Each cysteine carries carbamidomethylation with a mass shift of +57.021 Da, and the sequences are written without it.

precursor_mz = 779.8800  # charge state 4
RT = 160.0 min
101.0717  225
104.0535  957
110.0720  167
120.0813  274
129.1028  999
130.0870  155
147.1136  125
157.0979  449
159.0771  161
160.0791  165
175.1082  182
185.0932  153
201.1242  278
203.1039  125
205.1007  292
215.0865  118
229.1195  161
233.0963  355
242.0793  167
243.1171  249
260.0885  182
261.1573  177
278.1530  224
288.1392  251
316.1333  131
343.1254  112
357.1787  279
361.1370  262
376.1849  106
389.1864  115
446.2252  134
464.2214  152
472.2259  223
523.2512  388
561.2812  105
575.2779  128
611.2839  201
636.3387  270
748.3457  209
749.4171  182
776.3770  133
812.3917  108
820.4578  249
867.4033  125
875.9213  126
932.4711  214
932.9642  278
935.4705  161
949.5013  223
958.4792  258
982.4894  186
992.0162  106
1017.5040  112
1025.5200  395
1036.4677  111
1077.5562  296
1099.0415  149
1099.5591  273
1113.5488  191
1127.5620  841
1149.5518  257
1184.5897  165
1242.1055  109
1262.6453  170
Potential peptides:
* GVMTTGSDIGFSVIQAHDVQNPLHFGEMK as its M+1 isotope (0.70)
* GVMTTGSDIGFSVIQAHDVQN(deam)PLHFGEMK (0.05)
* GVMTTGSDIGFSVIQ(deam)AHDVQNPLHFGEMK (0.05)
* GVMTTGSDIGFSVIQAHDVQ(deam)NPLHFGEMK (0.05)
Species: Homo sapiens; Observed mass: 3115.491 Da (M+1 peak)
Matched peaks, assuming the first:
- a2, 129.1028
- imm M, 104.0535
- y20²⁺, 1127.5620
- b2, 157.0979
- y18²⁺, 1025.5200
- internal MT, 233.0963
- internal MT-CO, 205.1007
- internal DI-CO, 201.1242
- imm F, 120.0813
- internal TGSD, 361.1370
- y8, 958.4792
- b3, 288.1392
- imm Q, 101.0717
- y2, 278.1530
- y12³⁺, 472.2259
- y16²⁺, 932.4711
- y6, 748.3457
- y5, 611.2839
- internal TT-CO, 175.1082
- internal GSD, 260.0885
- internal GSD-H2O, 242.0793
- imm H, 110.0720
- b23²⁺, 1184.5897
- internal DI, 229.1195
- internal TG, 159.0771
- y1-NH3, 130.0870
- internal TT-H2O, 185.0932
- y4, 464.2214
- y19²⁺, 1099.0415
- y13²⁺, 776.3770
- y15²⁺, 875.9213
- internal TT, 203.1039
- y1, 147.1136
- y15-NH3²⁺, 867.4033
- internal MT-H2O, 215.0865
- b4, 389.1864

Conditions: The sample was prepared from Homo sapiens. Protein digestion was performed with trypsin. The experiment used HCD for fragmentation.